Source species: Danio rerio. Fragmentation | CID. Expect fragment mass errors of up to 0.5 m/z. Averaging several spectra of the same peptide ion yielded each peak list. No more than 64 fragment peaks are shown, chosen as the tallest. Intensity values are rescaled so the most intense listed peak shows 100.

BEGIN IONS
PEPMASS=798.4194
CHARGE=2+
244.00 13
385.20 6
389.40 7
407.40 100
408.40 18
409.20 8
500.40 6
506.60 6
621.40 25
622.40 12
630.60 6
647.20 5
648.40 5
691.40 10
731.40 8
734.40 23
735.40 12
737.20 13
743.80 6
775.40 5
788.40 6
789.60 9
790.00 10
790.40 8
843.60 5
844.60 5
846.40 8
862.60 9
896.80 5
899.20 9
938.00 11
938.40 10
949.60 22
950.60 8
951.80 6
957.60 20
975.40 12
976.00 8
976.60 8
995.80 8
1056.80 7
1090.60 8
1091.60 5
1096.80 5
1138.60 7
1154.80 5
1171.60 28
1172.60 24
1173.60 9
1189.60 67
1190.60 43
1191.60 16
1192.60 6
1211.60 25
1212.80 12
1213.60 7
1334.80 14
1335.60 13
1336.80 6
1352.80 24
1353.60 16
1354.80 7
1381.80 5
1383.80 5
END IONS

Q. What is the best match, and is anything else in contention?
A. TIAVDFSQIDVYPK
Assignment confidence: high
Other possibilities: none in contention

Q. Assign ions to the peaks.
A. 244.00 y(2) +PK, 407.40 y(3) +Y, 621.40 y(5) +DV, 949.60 y(8) +SQI, 1211.60 y(10) +DF, 1381.80 y(12) +AV, 691.40 y(12)++, 385.20 b(4), 500.40 b(5) +D, 975.40 b(9), 1090.60 b(10) +D, 1189.60 b(11) +V, 1352.80 b(12) +Y, 957.60 b(9)-H2O, 1171.60 b(11)-H2O, 1334.80 b(12)-H2O, 734.40 y(6) or b(7), 862.60 y(7) or b(8), 789.60 prec-H2O++, 408.40 y(3) isotope, 622.40 y(5) isotope, 950.60 y(8) isotope, 1091.60 b(10) isotope, 1190.60 b(11) isotope

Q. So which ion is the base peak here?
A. m/z 407.40 is due to y(3), that is, the last 3 residues (YPK), charge 1+.